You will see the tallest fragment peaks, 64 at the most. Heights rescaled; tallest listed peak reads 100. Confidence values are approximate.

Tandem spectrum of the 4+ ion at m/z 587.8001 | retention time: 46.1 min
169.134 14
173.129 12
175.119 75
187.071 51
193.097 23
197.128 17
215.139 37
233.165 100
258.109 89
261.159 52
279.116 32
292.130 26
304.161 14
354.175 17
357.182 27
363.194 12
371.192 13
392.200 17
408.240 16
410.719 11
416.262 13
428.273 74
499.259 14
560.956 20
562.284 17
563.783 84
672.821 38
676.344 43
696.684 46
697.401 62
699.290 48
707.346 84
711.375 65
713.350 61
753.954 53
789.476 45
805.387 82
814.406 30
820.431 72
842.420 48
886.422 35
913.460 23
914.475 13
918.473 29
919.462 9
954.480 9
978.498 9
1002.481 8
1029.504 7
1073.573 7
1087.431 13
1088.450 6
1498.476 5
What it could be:
- VHAQEAAIIASMPGAQETDPRR (90%)
Modifications: none; Molecular formula: C98H162N32O33S; Theoretical neutral mass: 2347.1703 Da; Precursor error: +0.4 ppm; Matched intensity: 26%; Backbone bonds with an ion: 7 of 21; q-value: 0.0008; From protein: Processing of 1, ribonuclease P/MRP family, (S. cerevisiae) (Pop1, Q8K205); Protein positions: 749-770; Measured neutral mass: 2347.171 Da; Stretches of unproven order: V1-A7, I9-A10, S11-M12, G14-D19, P20-R21
Identified fragments: {"175.119": "y1", "428.273": "y3", "1029.504": "y9", "563.783": "y10++", "672.821": "y12++", "707.346": "b7", "354.175": "b7++", "820.431": "b8", "410.719": "b8++", "954.480": "y8-H2O", "1073.573": "b11-H2O"}

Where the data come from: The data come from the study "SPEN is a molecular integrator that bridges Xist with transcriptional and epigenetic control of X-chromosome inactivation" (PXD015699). The origin of the sample is Mus musculus. Sample conditions: material: nuclear extract; extract: GFP-trap immunoprecipitate. The peptides result from digestion with trypsin. Acquisition details: instrument Q Exactive HF-X, fragmentation HCD.